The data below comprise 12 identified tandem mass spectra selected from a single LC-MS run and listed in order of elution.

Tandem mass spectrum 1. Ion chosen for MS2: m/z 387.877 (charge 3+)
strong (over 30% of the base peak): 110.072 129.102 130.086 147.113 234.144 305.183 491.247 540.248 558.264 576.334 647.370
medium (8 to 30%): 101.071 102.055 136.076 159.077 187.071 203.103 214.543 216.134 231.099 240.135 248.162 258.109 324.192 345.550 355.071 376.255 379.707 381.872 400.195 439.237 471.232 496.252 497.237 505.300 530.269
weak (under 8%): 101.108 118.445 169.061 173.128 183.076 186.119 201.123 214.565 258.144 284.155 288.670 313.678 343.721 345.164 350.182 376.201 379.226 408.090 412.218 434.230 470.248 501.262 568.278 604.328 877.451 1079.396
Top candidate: QGVTEAAEKTK - confident, 99%
Annotation:
  101.071 a1
  101.108 imm K
  102.055 imm E
  129.102 y1-H2O
  130.086 y1-NH3
  147.113 y1
  169.061 b2-NH3
  240.135 internal GVT-H2O
  248.162 y2
  258.144 internal GVT
  288.670 y5(2+)
  324.192 y6(2+)
  376.255 y3
  379.707 y7-H2O(2+)
  381.872 precursor-H2O(3+)
  439.237 y8(2+)
  497.237 b5-H2O
  505.300 y4
  568.278 b6-H2O
  576.334 y5
  647.370 y6
  877.451 y8

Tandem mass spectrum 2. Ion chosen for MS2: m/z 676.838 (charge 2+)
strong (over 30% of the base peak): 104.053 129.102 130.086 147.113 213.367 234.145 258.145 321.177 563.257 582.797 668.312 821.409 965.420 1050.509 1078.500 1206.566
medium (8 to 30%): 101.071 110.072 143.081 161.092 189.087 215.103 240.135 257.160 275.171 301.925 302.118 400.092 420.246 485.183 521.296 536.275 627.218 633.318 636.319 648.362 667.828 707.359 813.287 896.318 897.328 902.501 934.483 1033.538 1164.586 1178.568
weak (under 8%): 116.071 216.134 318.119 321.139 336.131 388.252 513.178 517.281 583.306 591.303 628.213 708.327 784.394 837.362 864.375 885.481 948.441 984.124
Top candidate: STMMTREQIQK - confident, 99%
Annotation:
  101.071 imm Q
  104.053 imm M
  129.102 y1-H2O
  130.086 y1-NH3
  147.113 y1
  161.092 a2
  189.087 b2
  257.160 y2-H2O
  258.145 y2-NH3
  275.171 y2
  302.118 b3-H2O
  388.252 y3
  517.281 y8(2+)
  582.797 y9(2+)
  633.318 y10(2+)
  667.828 precursor-H2O(2+)
  668.312 precursor-NH3(2+)
  708.327 b6
  837.362 b7
  885.481 y7-NH3
  902.501 y7
  965.420 b8
  1033.538 y8
  1050.509 a9
  1078.500 b9
  1164.586 y9
  1178.568 a10
  1206.566 b10

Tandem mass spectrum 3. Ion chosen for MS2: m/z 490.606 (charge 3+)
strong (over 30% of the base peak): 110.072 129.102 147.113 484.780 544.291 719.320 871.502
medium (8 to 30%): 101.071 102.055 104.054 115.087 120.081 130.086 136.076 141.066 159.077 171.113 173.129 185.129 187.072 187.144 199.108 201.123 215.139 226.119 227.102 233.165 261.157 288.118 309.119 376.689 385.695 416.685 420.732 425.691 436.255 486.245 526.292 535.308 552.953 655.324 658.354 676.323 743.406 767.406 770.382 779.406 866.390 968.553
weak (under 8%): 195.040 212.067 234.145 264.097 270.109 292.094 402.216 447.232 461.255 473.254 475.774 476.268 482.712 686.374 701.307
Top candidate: ADTLTPPEVDRKK - confident, 99%
Annotation:
  102.055 imm E
  129.102 y1-H2O
  130.086 y1-NH3
  147.113 y1
  159.077 a2
  187.072 b2
  270.109 b3-H2O
  288.118 b3
  436.255 y7(2+)
  475.774 y8-H2O(2+)
  476.268 y8-NH3(2+)
  484.780 y8(2+)
  535.308 y9(2+)
  871.502 y7
  968.553 y8

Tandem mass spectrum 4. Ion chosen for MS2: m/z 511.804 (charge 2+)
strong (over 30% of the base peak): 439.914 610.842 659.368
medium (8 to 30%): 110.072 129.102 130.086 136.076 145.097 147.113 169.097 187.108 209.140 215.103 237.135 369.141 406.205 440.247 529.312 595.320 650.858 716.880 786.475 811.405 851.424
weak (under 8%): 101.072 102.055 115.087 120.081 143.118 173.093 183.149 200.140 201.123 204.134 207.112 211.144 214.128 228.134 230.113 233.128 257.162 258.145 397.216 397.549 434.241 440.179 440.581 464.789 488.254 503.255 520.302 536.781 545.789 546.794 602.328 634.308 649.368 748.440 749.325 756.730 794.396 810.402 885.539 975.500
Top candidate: HVVELAVQK - probable, 90%
Annotation:
  101.072 imm Q
  102.055 imm E
  110.072 imm H
  129.102 y1-H2O
  130.086 y1-NH3
  147.113 y1
  209.140 a2
  233.128 b4(2+)
  237.135 b2
  257.162 y2-H2O
  258.145 y2-NH3
  649.368 b6
  748.440 b7
  786.475 y7
  885.539 y8

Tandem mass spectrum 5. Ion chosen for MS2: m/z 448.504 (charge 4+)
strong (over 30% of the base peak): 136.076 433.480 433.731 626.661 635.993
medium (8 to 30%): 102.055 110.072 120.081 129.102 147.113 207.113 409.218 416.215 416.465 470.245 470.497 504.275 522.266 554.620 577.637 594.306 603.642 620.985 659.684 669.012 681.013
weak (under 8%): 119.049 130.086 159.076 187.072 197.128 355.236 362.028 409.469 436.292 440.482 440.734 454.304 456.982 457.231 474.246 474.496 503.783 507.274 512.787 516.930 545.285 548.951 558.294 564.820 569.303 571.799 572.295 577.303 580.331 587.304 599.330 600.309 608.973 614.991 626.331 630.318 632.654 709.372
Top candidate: QLIVPSEQGGALSRHAK - probable, 90%
Annotation:
  102.055 imm E
  110.072 imm H
  129.102 y1-H2O
  130.086 y1-NH3
  147.113 y1
  355.236 b3
  436.292 b4-H2O
  454.304 b4
  503.783 y10-H2O(2+)
  504.275 y10-NH3(2+)
  512.787 y10(2+)
  577.303 y11(2+)
  580.331 y5-H2O

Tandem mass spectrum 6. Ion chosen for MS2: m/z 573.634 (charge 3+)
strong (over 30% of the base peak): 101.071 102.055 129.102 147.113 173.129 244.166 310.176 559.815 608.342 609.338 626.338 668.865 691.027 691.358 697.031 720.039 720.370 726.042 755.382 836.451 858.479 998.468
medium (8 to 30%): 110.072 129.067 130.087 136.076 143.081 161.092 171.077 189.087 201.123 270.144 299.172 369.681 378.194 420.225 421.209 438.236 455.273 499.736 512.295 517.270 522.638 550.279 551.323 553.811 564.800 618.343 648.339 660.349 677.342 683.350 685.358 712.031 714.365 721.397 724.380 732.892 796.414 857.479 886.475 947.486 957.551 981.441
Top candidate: LRNAGNEQDLGIQYK - confident, 99%
Annotation:
  101.071 imm Q
  102.055 imm E
  129.102 y1-H2O
  130.087 y1-NH3
  136.076 imm Y
  147.113 y1
  299.172 internal GIQ
  310.176 y2
  369.681 b7-NH3(2+)
  378.194 b7(2+)
  420.225 y3-H2O
  421.209 y3-NH3
  438.236 y3
  455.273 b4
  499.736 b9(2+)
  512.295 b5
  551.323 y4
  608.342 y5
  626.338 b6
  755.382 b7
  836.451 y7
  947.486 y8-NH3
  981.441 b9-NH3
  998.468 b9

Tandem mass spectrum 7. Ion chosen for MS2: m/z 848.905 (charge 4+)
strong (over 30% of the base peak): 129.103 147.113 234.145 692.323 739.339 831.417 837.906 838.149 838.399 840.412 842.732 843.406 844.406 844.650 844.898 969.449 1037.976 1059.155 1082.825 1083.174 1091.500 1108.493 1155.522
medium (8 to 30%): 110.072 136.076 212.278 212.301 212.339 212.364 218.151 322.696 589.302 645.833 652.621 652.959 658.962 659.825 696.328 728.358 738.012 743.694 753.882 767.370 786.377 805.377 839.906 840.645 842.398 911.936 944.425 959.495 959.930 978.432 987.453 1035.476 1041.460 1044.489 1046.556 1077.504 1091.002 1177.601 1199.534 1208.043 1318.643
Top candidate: TPEGRASPALGSGHHDGSGDSLEMSSLDRAQAAK - probable, 90%
Annotation:
  110.072 imm H
  129.103 y1-H2O
  147.113 y1
  218.151 y2
  322.696 y6(2+)
  589.302 y11(2+)
  659.825 b14(2+)
  692.323 y20(3+)
  696.328 b22(3+)
  728.358 b15(2+)
  738.012 y21(3+)
  739.339 b23(3+)
  753.882 y14(2+)
  805.377 b17-H2O(2+)
  839.906 y16(2+)
  840.412 y16(2+)+i
  842.732 y25(3+)
  844.406 precursor-H2O(4+)
  844.650 precursor-NH3(4+)
  844.898 precursor-NH3(4+)+i
  911.936 y18(2+)
  969.449 y19(2+)
  978.432 b21-H2O(2+)
  987.453 b21(2+)
  1035.476 b31(3+)
  1037.976 y20(2+)
  1046.556 y10
  1059.155 b32(3+)
  1082.825 b33(3+)
  1108.493 b23(2+)
  1177.601 y11
  1318.643 b14

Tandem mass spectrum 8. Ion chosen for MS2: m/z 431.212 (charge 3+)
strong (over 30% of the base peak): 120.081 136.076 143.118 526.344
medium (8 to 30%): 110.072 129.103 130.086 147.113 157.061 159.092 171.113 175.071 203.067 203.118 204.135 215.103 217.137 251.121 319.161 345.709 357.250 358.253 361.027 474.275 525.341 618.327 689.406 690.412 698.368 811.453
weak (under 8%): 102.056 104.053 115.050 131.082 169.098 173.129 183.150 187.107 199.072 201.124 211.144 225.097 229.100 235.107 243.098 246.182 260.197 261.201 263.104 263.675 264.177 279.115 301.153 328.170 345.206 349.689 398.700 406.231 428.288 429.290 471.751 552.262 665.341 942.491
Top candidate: SDFMISHPMVK - confident, 99%
Annotation:
  104.053 imm M
  110.072 imm H
  120.081 imm F
  129.103 y1-H2O
  130.086 y1-NH3
  147.113 y1
  175.071 a2
  203.067 b2
  246.182 y2
  328.170 internal PMV
  349.689 y6(2+)
  406.231 y7(2+)
  471.751 y8(2+)
  474.275 y4
  698.368 y6
  811.453 y7
  942.491 y8

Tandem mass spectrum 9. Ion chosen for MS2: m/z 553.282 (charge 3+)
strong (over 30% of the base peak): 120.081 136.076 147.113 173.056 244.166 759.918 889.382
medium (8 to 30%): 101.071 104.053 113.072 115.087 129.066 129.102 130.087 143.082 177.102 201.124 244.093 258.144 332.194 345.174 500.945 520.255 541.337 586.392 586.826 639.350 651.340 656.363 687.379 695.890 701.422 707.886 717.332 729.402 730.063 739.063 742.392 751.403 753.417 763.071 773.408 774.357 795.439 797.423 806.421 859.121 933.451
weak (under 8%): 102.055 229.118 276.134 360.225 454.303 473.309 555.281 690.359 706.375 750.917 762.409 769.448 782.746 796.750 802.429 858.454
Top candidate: YRSFYGDLDSPLPK - confident, 99%
Annotation:
  120.081 imm F
  129.102 y1-H2O
  130.087 y1-NH3
  136.076 imm Y
  147.113 y1
  244.166 y2
  454.303 y4
  541.337 y5
  656.363 y6
  717.332 b5
  769.448 y7
  774.357 b6
  889.382 b7

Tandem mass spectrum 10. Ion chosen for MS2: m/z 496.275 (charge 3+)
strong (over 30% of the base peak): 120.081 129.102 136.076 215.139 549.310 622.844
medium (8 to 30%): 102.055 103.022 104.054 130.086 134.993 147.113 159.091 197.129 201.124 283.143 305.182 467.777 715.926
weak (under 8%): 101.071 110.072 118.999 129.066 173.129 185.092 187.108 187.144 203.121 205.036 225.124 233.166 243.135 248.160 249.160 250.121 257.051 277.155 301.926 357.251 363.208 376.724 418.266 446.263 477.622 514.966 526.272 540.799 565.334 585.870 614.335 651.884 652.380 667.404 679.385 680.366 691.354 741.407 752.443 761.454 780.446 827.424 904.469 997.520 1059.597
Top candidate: ELFYRVNFIGTK - confident, 99%
Annotation:
  102.055 a1
  120.081 imm F
  129.102 y1-H2O
  130.086 y1-NH3
  136.076 imm Y
  147.113 y1
  201.124 y4-NH3(2+)
  215.139 a2
  225.124 b2-H2O
  243.135 b2
  248.160 y2
  305.182 y3
  418.266 y4
  467.777 y8(2+)
  526.272 b8-H2O(2+)
  540.799 y9-NH3(2+)
  549.310 y9(2+)
  565.334 y5
  614.335 y10-NH3(2+)
  622.844 y10(2+)
  679.385 y6
  691.354 b5-H2O
  904.469 b7-H2O

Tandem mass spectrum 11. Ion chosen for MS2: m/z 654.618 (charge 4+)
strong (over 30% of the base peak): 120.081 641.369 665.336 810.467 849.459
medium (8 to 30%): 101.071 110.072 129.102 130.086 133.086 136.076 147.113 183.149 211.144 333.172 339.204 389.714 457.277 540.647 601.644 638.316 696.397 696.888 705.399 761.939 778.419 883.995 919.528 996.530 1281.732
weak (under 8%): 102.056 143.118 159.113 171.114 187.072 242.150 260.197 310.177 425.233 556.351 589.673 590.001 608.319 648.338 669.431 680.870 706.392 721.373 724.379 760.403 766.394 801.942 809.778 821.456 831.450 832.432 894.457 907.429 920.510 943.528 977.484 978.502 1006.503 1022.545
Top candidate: HQTLQGLAFPLQPEAQRALQQLK - probable, 90%
Annotation:
  101.071 imm Q
  102.056 imm E
  110.072 imm H
  120.081 imm F
  129.102 y1-H2O
  130.086 y1-NH3
  143.118 internal GL-CO
  147.113 y1
  171.114 internal GL
  183.149 internal PL-CO
  211.144 internal PL
  242.150 internal LQ
  260.197 y2
  333.172 b6(2+)
  339.204 internal PLQ
  389.714 b7(2+)
  425.233 b8(2+)
  540.647 y14(3+)
  589.673 y15(3+)
  608.319 b5
  641.369 y11(2+)
  665.336 b6
  696.397 y12-H2O(2+)
  696.888 y12-NH3(2+)
  705.399 y12(2+)
  761.939 y13(2+)
  778.419 b7
  810.467 y14(2+)
  831.450 b8-H2O
  832.432 b8-NH3
  849.459 b8
  883.995 y15(2+)
  919.528 y16(2+)
  996.530 b9
  1281.732 y11

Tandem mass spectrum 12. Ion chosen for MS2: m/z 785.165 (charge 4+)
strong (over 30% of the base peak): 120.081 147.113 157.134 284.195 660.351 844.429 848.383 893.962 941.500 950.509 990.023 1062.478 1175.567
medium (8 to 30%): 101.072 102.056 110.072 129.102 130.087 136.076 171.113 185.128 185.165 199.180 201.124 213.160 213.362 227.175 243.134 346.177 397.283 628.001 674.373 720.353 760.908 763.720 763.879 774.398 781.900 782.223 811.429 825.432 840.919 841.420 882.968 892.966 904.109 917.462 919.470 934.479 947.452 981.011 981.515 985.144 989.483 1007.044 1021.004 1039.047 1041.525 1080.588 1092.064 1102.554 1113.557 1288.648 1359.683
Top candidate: ALQSLLESLTCPPYTPTQHLEREQALAK - probable, 90%
Annotation:
  101.072 imm Q
  102.056 imm E
  110.072 imm H
  129.102 y1-H2O
  130.087 y1-NH3
  136.076 imm Y
  147.113 y1
  157.134 a2
  185.128 b2
  201.124 y2-NH3
  628.001 y16(3+)
  660.351 y17(3+)
  760.908 y13(2+)
  811.429 y14(2+)
  825.432 b8-NH3
  892.966 y15(2+)
  941.500 y16(2+)
  981.011 y17-H2O(2+)
  981.515 y17-NH3(2+)
  990.023 y17(2+)
  1041.525 y18(2+)
  1092.064 y19(2+)
  1359.683 b24-H2O(2+)

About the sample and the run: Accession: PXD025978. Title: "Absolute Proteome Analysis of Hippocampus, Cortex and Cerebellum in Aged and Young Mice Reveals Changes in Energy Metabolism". This one is from Mus musculus. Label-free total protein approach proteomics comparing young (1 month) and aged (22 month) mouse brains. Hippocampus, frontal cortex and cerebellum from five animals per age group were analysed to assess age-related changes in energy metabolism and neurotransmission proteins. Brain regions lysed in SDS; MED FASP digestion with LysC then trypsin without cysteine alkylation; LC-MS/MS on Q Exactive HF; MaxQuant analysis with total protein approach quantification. Sample details: strain: C57BL/10J; extract: SDS lysate, MED FASP LysC and trypsin digest. The protease here was trypsin. Spectra were recorded on Q Exactive HF using HCD fragmentation.